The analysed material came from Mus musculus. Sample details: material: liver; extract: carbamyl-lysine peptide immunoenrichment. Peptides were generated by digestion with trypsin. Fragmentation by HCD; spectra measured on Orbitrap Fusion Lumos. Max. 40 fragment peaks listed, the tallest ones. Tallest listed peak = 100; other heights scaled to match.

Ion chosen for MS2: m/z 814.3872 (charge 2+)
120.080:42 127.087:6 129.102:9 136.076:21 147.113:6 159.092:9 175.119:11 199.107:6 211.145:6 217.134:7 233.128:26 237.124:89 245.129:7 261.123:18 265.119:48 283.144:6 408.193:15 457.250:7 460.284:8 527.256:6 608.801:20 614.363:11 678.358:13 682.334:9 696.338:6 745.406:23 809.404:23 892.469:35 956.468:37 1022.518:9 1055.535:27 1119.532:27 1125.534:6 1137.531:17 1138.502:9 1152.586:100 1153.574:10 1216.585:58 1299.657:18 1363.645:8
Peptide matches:
#1 TYFPYFMAM(ox)LTAR (98%)
Formula: C77H110N16O19S2
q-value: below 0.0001
Protein: Thiol S-methyltransferase TMT1B (Tmt1b, Q9DD20)
Precursor neutral mass: 1626.760 Da
Order not fixed by the main ion series: T1-Y2, A8-M9, L10-A12
Identified fragments:
mz,ion
120.080,Imm-F
136.076,Imm-Y
175.119,y1
217.134,internal-FP-CO
233.128,internal-PY-CO
237.124,a2
245.129,internal-FP
261.123,internal-PY
265.119,b2
408.193,internal-YFP
460.284,y4
608.801,y10²⁺
614.363,y6-CH4SO
678.358,y6
682.334,y11²⁺
745.406,y7-CH4SO
809.404,y7
892.469,y8-CH4SO
956.468,y8
1055.535,y9-CH4SO
1119.532,y9
1152.586,y10-CH4SO
1216.585,y10
1299.657,y11-CH4SO
1363.645,y11